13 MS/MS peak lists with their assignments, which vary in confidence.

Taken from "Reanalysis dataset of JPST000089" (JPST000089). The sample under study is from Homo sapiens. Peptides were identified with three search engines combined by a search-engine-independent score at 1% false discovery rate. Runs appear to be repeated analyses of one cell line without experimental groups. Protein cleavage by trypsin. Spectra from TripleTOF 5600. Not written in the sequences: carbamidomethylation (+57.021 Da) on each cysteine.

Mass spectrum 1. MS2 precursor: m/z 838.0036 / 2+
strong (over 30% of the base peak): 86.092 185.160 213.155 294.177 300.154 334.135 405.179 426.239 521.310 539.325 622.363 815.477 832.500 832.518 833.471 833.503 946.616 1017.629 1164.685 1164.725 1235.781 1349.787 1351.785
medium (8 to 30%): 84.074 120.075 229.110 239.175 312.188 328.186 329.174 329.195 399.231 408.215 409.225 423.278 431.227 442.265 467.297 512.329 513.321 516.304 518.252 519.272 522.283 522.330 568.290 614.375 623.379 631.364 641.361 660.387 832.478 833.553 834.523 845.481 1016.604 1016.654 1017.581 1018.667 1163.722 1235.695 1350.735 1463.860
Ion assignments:
y2: 294.177
y4: 521.310
y5: 622.363
y7: 832.500
y9: 1016.604
y7-NH3: 815.477
b6-H2O: 641.361
ID: LVLDAFALPLTNLFK
Conf.: fairly high, 90%
Modifications: none
Intensity explained: 14%
Residues whose order the peaks leave open: L1-F6, A7-L8, P9-L10, N12-L13, F14-K15

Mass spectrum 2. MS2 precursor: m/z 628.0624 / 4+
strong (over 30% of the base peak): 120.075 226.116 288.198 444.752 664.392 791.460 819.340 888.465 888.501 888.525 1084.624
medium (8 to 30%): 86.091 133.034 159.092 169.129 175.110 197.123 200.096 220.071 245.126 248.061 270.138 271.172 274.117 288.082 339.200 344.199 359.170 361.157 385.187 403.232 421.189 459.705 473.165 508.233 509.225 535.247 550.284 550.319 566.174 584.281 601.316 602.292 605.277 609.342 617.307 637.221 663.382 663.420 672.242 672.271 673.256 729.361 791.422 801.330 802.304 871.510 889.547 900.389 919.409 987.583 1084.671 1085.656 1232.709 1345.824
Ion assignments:
y2: 288.198
y3: 403.232
y5: 663.382
y6: 791.460
y7: 888.501
y7++: 444.752
y8: 987.583
y9: 1084.624
b4: 385.187
b7: 672.271
b8: 819.340
y2-NH3: 271.172
y11-NH3++: 664.392
b8-H2O: 801.330
b8-NH3: 802.304
b9-H2O: 900.389
int(FPV): 344.199
int(SCI): 361.157
ID: AQGQDGDFVSCIFPVPQLFDLR
Conf.: fairly high, 90%
Modifications: only the fixed ones
Intensity explained: 41%
Residues whose order the peaks leave open: A1-Q4, D5-D7, V9-F13, L18-F19, L21-R22

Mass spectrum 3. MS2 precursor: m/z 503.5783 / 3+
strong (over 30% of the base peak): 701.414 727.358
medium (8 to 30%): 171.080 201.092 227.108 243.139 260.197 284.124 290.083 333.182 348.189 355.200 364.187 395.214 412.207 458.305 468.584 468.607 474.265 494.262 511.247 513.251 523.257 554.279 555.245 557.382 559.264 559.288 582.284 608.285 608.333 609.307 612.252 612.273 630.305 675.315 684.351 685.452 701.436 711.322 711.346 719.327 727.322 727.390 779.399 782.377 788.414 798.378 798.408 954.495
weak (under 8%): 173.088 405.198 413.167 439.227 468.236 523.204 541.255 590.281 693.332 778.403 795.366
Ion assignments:
y3: 333.182
y5: 559.264
y6: 630.305
y7: 727.358
y7++: 364.187
y8: 798.408
y10: 954.495
b2: 201.092
b6: 555.245
b7: 612.273
b8: 711.322
b9: 782.377
y5-H2O: 541.255
y12-NH3++: 582.284
b8-H2O: 693.332
int(GPE): 284.124
int(PEGE): 413.167
ID: AEAGPEGVAPAPEGEK
Conf.: fairly high, 90%
Modifications: none
Intensity explained: 38%
Residues whose order the peaks leave open: A1-E2, A3-E6, P12-E13, G14-K16

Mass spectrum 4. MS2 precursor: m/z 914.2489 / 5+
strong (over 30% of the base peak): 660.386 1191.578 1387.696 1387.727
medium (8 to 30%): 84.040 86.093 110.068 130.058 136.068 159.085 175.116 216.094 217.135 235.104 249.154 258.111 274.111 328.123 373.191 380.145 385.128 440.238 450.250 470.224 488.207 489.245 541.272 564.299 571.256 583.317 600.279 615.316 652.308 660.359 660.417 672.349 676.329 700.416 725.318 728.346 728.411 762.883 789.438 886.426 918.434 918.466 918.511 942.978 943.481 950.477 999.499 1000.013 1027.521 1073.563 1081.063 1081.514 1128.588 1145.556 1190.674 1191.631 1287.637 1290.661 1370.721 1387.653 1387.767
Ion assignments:
y3: 450.250
y5: 660.386
y6: 789.438
y7: 918.466
y10: 1191.578
y11: 1290.661
y12: 1387.696
y13++: 762.883
y15++: 886.426
y17++: 999.499
y19++: 1145.556
b6: 615.316
b7: 728.411
b9: 943.481
b10-NH3: 1027.521
b11-H2O++: 564.299
int(PFQ): 373.191
ID: KTGQEALSQTTISWAPFQDTSEYIISCHPVGTDEEPLQFR
Conf.: fairly high, 90%
Modifications: only the fixed ones
Intensity explained: 35%
Residues whose order the peaks leave open: K1-A6, S8-Q9, T10-S21, E22-Y23, S26-C27, G31-D33, P36-L37, Q38-R40

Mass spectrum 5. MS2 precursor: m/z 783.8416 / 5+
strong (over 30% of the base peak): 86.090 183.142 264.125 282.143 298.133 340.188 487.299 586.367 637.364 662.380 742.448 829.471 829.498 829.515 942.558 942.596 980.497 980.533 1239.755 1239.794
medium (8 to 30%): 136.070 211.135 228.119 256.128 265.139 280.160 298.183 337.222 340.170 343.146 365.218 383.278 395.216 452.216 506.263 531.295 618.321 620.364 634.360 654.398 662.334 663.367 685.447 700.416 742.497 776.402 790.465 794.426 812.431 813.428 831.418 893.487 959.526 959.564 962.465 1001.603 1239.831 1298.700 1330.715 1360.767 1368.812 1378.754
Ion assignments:
y4: 487.299
y5: 586.367
y6: 685.447
y7: 742.448
y8: 829.498
y9: 942.558
y12: 1239.755
y12++: 620.364
b9: 812.431
b11: 980.497
y27-NH3++: 1360.767
int(PSA): 256.128
int(PLE): 340.188
int(PGPL): 365.218
int(PEAPG): 452.216
ID: APLPSASTSPAPTTVPEAPGPLPSLPLEPSLLSGVVQALR
Conf.: low, 60%
Lower-ranked matches: anything else (low, 40%)

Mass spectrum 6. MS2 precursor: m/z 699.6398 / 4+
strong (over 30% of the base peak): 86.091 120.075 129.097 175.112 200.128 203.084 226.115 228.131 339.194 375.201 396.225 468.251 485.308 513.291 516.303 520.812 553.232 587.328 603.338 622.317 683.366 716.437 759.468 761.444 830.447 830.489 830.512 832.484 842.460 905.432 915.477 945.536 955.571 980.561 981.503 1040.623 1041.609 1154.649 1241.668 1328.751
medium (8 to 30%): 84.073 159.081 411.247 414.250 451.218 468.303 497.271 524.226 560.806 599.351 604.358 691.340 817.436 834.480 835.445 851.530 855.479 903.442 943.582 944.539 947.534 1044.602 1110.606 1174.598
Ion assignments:
y5: 603.338
y6: 716.437
y7: 830.489
y8: 943.582
y9: 1040.623
y9++: 520.812
y10: 1154.649
y11: 1241.668
y12: 1328.751
b9: 980.561
b4-H2O: 396.225
b8-NH3: 834.480
b10-NH3: 1110.606
ID: IVSNVPQLEFLNLSSNPLNLSVLER
Conf.: fairly high, 90%
Modifications: none
Intensity explained: 24%
Residues whose order the peaks leave open: I1-E9, F10-L13, S21-R25

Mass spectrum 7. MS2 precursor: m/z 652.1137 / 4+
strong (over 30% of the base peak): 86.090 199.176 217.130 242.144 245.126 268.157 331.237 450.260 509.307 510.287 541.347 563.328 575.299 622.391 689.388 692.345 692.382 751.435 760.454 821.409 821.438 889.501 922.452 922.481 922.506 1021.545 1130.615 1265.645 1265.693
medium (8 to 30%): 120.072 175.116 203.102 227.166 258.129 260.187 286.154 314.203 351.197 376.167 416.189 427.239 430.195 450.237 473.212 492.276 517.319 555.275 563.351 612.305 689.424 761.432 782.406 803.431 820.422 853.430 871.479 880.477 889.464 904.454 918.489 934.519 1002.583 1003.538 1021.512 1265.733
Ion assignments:
y3: 331.237
y4: 517.319
y6: 689.388
y8: 889.464
y11: 1130.615
b5: 509.307
b6: 622.391
b7: 751.435
y3-NH3: 314.203
y8-H2O: 871.479
b5-NH3: 492.276
b9-NH3: 918.489
ID: LQPGLLEPSELQGLGALEATAWALK
Conf.: fairly high, 90%
Modifications: none
Intensity explained: 14%
Residues whose order the peaks leave open: L1-L5, P8-L14, G15-L17, E18-A19, T20-A21, A23-K25

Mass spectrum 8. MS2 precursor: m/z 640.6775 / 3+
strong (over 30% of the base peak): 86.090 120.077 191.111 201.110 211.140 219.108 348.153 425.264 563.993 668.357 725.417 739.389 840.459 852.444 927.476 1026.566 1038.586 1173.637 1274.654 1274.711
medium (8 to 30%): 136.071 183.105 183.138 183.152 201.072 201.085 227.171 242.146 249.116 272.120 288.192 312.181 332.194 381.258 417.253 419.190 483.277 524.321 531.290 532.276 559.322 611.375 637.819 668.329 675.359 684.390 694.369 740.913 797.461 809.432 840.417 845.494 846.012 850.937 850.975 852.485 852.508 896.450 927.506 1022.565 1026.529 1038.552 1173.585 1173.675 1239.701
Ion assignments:
y2: 312.181
y8: 1026.529
y9: 1173.585
y10: 1274.654
y10++: 637.819
y11++: 694.369
y13++: 809.432
y15++: 896.450
b9: 1022.565
ID: KSSETLTFKRPEGM(+15.99)HR
Conf.: medium, 75%
Lower-ranked matches: anything else (very low, 25%)

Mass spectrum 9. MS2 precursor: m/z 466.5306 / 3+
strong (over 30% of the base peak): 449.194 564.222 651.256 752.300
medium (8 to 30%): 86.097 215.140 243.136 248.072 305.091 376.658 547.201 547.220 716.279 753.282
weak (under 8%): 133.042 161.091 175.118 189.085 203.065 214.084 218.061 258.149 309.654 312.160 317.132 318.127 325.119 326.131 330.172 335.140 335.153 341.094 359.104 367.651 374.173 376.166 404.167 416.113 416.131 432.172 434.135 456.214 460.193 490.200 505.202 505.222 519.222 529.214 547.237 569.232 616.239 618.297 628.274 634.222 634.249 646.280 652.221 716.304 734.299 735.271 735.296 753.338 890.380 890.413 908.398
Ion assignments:
y1: 175.118
y2: 335.153
y3: 449.194
y4: 564.222
y5: 651.256
y5++: 326.131
y6: 752.300
y6++: 376.658
y8: 908.398
b2: 243.136
b3: 330.172
b4: 490.200
b5: 547.220
b6: 646.280
y2-NH3: 318.127
y3-NH3: 432.172
y4-NH3: 547.201
y5-NH3: 634.222
y5-H2O++: 317.132
y6-H2O: 734.299
y6-NH3: 735.271
y6-H2O++: 367.651
y8-H2O: 890.380
y10-H2O++: 569.232
y11-NH3++: 634.249
b3-H2O: 312.160
b5-H2O: 529.214
b6-H2O: 628.274
a2: 215.140
a6: 618.297
int(CG): 218.061
int(SC): 248.072
int(GVT): 258.149
int(SCG): 305.091
int(ESCG): 434.135
imm L/I: 86.097
imm C(cam): 133.042
ID: LESCGVTSDNCR
Conf.: high, 99%
Modifications: only the fixed ones
Intensity explained: 80%
Residues whose order the peaks leave open: L1-E2

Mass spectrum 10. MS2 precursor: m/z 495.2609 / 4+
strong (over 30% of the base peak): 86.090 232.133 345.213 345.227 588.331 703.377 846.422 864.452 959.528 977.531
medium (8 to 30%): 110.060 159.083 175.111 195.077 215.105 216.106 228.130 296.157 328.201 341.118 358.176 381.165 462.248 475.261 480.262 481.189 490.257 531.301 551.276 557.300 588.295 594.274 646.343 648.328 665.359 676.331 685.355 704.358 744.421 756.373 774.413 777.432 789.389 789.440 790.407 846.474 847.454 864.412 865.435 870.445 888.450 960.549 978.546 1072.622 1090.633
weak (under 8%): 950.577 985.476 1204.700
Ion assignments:
y3: 345.227
y4: 531.301
y5: 588.331
y8: 888.450
b8: 864.452
b9: 977.531
b10: 1090.633
y3-NH3: 328.201
y6-H2O: 685.355
y7-H2O: 756.373
y8-H2O: 870.445
b3-H2O: 296.157
b6-H2O: 676.331
b7-H2O: 789.389
b8-H2O: 846.422
b9-H2O: 959.528
b9-H2O++: 480.262
b10-H2O: 1072.622
b16-NH3++: 865.435
ID: EALGHWLGLLNADGWIGR
Conf.: fairly high, 90%
Modifications: none
Intensity explained: 46%
Residues whose order the peaks leave open: E1-G8, N11-D13, I16-R18

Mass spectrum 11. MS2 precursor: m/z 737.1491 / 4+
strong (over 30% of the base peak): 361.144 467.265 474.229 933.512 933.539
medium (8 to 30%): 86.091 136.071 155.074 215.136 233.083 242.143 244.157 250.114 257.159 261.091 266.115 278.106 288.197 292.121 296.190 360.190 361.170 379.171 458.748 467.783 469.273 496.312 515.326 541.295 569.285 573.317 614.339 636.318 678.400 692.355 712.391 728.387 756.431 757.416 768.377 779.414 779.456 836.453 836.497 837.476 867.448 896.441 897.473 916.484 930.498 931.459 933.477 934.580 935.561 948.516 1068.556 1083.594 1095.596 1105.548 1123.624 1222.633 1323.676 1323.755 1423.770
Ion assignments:
y4: 515.326
y5: 678.400
y6: 779.456
y7: 836.453
y8: 933.512
y8++: 467.265
b6: 692.355
b11: 1222.633
y2-NH3: 257.159
y8-NH3: 916.484
y8-NH3++: 458.748
b2-NH3: 261.091
b3-H2O: 361.144
b4-H2O: 474.229
a2: 250.114
ID: NYTLVTVFGNLHQAQLGGVPGTYQLVR
Conf.: fairly high, 90%
Modifications: none
Intensity explained: 32%
Residues whose order the peaks leave open: N1-T6, V7-L11, H12-V19, Q24-R27

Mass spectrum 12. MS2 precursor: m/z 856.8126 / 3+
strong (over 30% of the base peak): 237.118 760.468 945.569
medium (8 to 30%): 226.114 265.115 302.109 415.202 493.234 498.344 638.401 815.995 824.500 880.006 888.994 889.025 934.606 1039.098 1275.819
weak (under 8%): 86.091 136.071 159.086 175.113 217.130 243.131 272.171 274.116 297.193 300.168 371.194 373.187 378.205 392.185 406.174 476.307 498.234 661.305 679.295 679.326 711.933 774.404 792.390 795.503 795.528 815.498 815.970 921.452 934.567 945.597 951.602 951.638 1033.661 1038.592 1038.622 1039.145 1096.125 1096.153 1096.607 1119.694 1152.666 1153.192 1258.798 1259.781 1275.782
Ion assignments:
y4: 498.344
y8: 951.602
y8++: 476.307
y12: 1275.782
y12++: 638.401
y13++: 711.933
y14++: 760.468
y15++: 824.500
y16++: 888.994
y17++: 945.569
y18++: 1038.592
y19++: 1096.125
y20++: 1152.666
b2: 265.115
b3: 378.205
b4: 493.234
b5: 679.326
b6: 792.390
b7: 921.452
y8-NH3: 934.567
y9-NH3: 1033.661
y15-H2O++: 815.498
y15-NH3++: 815.970
y16-H2O++: 880.006
b5-H2O: 661.305
int(LEQ): 371.194
int(QPF): 373.187
int(YLD): 392.185
int(LDW): 415.202
ID: TYLDWLEQPFPGAVPSLRPLLR
Conf.: high, 99%
Modifications: none
Intensity explained: 57%
Residues whose order the peaks leave open: T1-Y2, P11-V14, P15-R18, P19-R22

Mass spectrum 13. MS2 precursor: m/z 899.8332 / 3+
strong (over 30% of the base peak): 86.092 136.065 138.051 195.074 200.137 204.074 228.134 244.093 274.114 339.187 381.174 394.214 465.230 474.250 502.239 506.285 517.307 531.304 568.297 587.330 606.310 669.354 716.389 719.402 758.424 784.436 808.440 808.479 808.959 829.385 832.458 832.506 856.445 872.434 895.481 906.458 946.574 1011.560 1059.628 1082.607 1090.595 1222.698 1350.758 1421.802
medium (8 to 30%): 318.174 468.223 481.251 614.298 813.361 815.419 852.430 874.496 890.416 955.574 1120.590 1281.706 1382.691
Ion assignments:
y5: 606.310
y6: 719.402
y7: 832.458
y15++: 808.440
b2: 228.134
b5: 531.304
b7: 758.424
b10: 1011.560
b11: 1082.607
b9-NH3: 895.481
a2: 200.137
int(PPAGA): 394.214
ID: NIVFGINPGVAPPAGAYNLLLCLASR
Conf.: low, 60%
Lower-ranked matches: anything else (low, 40%)